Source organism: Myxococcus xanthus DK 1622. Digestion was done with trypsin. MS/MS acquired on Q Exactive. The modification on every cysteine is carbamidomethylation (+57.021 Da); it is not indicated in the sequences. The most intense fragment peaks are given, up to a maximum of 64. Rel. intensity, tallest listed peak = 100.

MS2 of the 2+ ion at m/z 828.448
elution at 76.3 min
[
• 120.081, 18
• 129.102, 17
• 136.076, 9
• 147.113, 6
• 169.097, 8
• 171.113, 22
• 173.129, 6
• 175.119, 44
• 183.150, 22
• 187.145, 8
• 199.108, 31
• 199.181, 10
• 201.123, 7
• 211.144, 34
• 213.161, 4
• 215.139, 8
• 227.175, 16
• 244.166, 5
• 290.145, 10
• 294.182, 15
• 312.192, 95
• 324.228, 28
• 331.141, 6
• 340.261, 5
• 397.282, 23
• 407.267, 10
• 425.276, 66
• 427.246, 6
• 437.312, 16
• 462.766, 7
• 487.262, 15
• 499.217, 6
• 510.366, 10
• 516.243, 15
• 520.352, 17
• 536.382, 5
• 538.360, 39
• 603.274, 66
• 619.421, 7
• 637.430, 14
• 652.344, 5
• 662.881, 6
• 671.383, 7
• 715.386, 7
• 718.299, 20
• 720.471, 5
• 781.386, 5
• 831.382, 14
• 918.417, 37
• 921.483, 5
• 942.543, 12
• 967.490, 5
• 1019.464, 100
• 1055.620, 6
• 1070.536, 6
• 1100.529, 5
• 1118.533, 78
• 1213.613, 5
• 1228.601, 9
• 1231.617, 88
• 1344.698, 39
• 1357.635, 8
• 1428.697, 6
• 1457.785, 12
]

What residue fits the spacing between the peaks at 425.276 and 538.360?
The residue matching the gap of 113.084 is leucine or isoleucine (L/I), residue mass 113.084.

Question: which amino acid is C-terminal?
Arginine [R].

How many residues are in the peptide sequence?
Residue count: 15.

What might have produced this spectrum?
#1 TPIILVTSLDSPEDR (confident)

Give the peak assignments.
y1 175.119, y2 290.145, y4 516.243, y5 603.274, y6 718.299, y7 831.382, y8 918.417, y9 1019.464, y10 1118.533, y11 1231.617, y12 1344.698, y13 1457.785, b2 199.108, b3 312.192, b4 425.276, b5 538.360, b6 637.430, y4-NH3 499.217, y10-H2O 1100.529, y11-H2O 1213.613, b3-H2O 294.182, b4-H2O 407.267, b5-H2O 520.352, b6-H2O 619.421, b7-H2O 720.471, a2 171.113, a4 397.282, a5 510.366, VT-CO internal 173.129, PI-CO internal 183.150, II-CO internal 199.181, VT internal 201.123, PI internal 211.144, LV internal 213.161, II internal 227.175, PII internal 324.228, IIL internal 340.261, PIIL internal 437.312, PIILV internal 536.382